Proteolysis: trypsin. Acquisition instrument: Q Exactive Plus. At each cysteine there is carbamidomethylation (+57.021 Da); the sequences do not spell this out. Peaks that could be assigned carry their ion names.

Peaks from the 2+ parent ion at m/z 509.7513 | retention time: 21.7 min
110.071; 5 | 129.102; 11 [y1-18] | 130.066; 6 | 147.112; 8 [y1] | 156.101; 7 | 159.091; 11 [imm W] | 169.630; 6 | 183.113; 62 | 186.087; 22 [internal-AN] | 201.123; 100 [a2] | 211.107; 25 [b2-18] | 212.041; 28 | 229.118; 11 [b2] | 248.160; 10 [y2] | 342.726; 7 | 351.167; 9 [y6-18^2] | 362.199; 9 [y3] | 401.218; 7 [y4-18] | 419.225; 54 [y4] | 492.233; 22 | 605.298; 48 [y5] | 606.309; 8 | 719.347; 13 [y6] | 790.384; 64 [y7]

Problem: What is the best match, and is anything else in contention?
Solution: EVANWGNTK (99%)

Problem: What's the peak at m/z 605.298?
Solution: What appears at m/z 605.298 is y5, namely the last 5 residues (WGNTK), charge 1+.

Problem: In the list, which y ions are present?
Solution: y1, y2, y3, y4, y5, y6 and y7.